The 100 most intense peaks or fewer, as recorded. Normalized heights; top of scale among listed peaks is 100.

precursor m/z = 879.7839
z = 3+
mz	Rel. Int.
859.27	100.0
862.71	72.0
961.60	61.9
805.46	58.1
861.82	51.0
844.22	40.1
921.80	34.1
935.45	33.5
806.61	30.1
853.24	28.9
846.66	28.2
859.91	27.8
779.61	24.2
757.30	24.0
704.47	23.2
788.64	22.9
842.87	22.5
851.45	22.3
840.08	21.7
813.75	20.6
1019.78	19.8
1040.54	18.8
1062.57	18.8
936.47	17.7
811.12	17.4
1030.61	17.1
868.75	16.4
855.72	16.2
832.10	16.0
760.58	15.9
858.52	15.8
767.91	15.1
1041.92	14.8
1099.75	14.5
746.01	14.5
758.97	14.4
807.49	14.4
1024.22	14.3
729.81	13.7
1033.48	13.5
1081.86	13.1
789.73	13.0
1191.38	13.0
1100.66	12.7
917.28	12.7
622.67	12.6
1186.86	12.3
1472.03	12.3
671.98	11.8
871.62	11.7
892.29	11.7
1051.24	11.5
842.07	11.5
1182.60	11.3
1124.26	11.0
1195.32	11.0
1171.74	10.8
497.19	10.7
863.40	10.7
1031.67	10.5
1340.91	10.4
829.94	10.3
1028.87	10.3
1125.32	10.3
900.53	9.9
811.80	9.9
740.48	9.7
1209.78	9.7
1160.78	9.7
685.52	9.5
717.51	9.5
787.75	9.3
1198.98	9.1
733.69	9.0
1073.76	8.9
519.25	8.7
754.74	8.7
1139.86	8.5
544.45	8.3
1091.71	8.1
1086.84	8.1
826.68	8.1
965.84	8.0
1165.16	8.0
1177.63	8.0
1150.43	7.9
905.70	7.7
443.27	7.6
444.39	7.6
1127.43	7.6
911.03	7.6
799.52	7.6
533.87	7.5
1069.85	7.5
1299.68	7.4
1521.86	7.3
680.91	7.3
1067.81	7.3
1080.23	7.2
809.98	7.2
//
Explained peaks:
| m/z | ion |
|---|---|
| 704.47 | y_6 |
| 788.64 | b_15^2 |
| 805.46 | y_7 |
| 806.61 | y_7 isotope |
| 844.22 | b_8 |
| 861.82 | y_16^2 |
| 917.28 | b_18^2 or y_18-18^2 |
| 961.60 | y_9 |
| 1033.48 | y_20^2 |
| 1062.57 | y_10 |
| 1099.75 | b_11 |
| 1100.66 | b_11 isotope |
| 1209.78 | y_11 |
| 1521.86 | y_14-17 |
First choice: WAMLATLGAIAVETFTGVTWQDAGK
Posterior probability: 0.99
PTMs: none
Elemental formula: C121H185N29O35S
Calculated monoisotopic mass: 2636.3309 Da
Error: -0.4 ppm
Matched intensity: 23%
Backbone bonds with an ion: 9 of 24
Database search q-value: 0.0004
Measured neutral mass: 2636.330 Da
Order taken from the database: W1-A5, T6-G8, I10-A11, V12-T14, G17-V18, W20-K25

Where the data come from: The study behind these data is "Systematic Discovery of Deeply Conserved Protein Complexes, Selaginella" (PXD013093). Biological source: Selaginella moellendorffii. Sample conditions: run type: fraction series; material: green tissue; extract: native protein extract, size exclusion chromatography; fraction: SEC fraction 06. Digestion: trypsin. Spectrometer: Orbitrap Fusion Lumos. Low-resolution MS/MS; allow 0.5 m/z on fragment masses.